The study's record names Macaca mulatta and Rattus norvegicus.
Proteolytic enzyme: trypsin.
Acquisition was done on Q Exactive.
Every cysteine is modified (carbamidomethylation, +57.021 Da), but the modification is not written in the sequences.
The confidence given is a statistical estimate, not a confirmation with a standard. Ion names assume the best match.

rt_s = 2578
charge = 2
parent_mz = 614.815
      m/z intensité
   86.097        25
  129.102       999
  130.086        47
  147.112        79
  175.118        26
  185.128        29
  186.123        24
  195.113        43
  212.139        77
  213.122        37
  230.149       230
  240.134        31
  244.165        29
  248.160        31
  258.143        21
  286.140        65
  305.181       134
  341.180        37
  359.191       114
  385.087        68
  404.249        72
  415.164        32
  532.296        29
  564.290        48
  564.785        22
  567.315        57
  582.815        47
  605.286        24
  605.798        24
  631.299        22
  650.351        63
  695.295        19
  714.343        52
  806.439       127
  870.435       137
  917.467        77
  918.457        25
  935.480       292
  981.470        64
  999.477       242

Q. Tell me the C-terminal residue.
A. Lysine, symbol K.

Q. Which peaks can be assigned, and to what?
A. 147.112 y1, 248.160 y2, 305.181 y3, 404.249 y4, 567.315 y5, 714.343 y6, 870.435 y8, 999.477 y9, 564.290 y10++, 230.149 b2, 359.191 b3, 258.143 b5++, 981.470 b9, 129.102 y1-H2O, 130.086 y1-NH3, 650.351 y6-CH4SO, 806.439 y8-CH4SO, 935.480 y9-CH4SO, 212.139 b2-H2O, 213.122 b2-NH3, 341.180 b3-H2O, 917.467 b9-CH4SO, 582.815 parent-CH4SO++, 286.140 int EGV

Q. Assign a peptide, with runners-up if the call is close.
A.
* TKEGVM(ox)YVGTK (confident)

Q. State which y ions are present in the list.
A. y1, y2, y3, y4, y5, y6, y8, y9 and y10.

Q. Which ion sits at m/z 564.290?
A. The signal at m/z 564.290 corresponds to y10++, namely the last 10 residues (KEGVMYVGTK), charge 2+.